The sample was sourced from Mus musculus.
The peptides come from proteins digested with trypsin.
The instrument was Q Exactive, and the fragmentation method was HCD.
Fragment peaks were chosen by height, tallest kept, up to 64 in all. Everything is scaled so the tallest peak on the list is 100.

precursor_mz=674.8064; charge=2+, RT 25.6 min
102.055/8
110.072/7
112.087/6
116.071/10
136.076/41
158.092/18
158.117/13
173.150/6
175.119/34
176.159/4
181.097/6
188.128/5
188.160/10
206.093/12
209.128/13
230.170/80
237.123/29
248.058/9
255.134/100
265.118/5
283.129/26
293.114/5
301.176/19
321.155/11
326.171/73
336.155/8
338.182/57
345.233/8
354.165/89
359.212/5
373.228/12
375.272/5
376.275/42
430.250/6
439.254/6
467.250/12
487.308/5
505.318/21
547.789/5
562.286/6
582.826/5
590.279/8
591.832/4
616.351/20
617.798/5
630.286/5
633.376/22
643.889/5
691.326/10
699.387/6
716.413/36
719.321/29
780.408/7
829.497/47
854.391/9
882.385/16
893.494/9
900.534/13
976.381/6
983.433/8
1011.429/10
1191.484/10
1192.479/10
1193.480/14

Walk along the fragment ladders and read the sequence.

A precursor at m/z 674.8064 with charge 2+ means a neutral mass of 1347.598 Da.

Reading the y ions from the C-terminus, with water plus a proton (19.018) as the start:
y1 175.119: +156.101 = R
y2 338.182: +163.063 = Y
y4 630.286: +292.104 = tentatively E + Y, order unknown
y(n) 976.381: +346.095 = tentatively C(+57.02) + W, order unknown
From the last y ion to the whole peptide (MH+): 372.22 = E(+14.02) with the terminal +229.16

We read the b series from the N-terminus, starting from a proton (1.007):
b1 373.228: +372.221 = E(+14.02) with the terminal +229.16
b2 430.250: +57.022 = G
b3 590.279: +160.029 = C(+57.02)
b4 719.321: +129.042 = E
b5 882.385: +163.064 = Y
b6 1011.429: +129.044 = E
Gap from the last b ion to MH+ - H2O: 319.17 = tentatively R + Y, order unknown

The peptide that matches is [TMT6plex]-E[Methyl]GC[Carbamidomethyl]EYEYR, with a calculated mass of 1347.597 Da.

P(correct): 90%
Peak labels:
y1 +R: 175.119
y2 +Y: 338.182
y4 +YE: 630.286
y7 +GC[Carbamidomethyl]E: 976.381
b1 +[TMT6plex]-E[Methyl]: 373.228
b2 +G: 430.250
b3 +C[Carbamidomethyl]: 590.279
b4 +E: 719.321
b5 +Y: 882.385
b6 +E: 1011.429
y1-NH3: 158.092
y2-NH3: 321.155
a1: 345.233
a3: 562.286
a4: 691.326
a5: 854.391
a6: 983.433
imm E: 102.055
imm R-NH3: 112.087
imm Y: 136.076
whole tag: 230.170